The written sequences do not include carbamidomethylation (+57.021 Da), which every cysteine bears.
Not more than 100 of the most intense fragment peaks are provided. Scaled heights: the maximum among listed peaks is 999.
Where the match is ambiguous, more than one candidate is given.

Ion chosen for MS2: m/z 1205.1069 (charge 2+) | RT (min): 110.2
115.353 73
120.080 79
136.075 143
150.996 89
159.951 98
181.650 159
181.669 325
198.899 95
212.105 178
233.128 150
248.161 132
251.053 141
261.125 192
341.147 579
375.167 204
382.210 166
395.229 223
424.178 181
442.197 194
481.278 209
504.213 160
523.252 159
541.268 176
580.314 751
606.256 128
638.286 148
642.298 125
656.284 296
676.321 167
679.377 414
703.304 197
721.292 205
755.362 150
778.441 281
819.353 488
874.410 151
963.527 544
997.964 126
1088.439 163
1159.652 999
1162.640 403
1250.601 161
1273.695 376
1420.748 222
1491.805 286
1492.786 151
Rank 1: YPNETVDVAFNPVGQVVGQFTK
Match confidence: confident
Runners-up: none in contention
Mods: none
Formula: C110H165N27O34
Calculated mass: 2408.2012 Da
Precursor mass error: -0.8 ppm
Backbone bonds with an ion: 14 of 21
Protein match: Uncharacterized protein (Rv1894c, O07738)
Protein positions: 324-345
Neutral mass: 2408.199 Da
Peak annotations:
m/z 120.08: Imm-F
m/z 136.08: Imm-Y
m/z 212.11: int PN
m/z 233.13: a2
m/z 248.16: y2
m/z 261.13: b2
m/z 341.15: int PNE
m/z 375.17: b3
m/z 382.21: int PVGQ
m/z 395.23: y3
m/z 442.20: int PNET
m/z 481.28: int PVGQV
m/z 504.21: b4
m/z 580.31: y5
m/z 679.38: y6
m/z 778.44: y7
m/z 819.35: b7
m/z 963.53: y9
m/z 1159.65: y11
m/z 1273.70: y12
m/z 1420.75: y13
m/z 1491.81: y14

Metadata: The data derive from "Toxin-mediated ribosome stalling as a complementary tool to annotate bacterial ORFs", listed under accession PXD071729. Material from Mycobacterium tuberculosis H37Rv was analysed. Digestion of the proteins employed trypsin. The peptides were measured on Orbitrap Eclipse.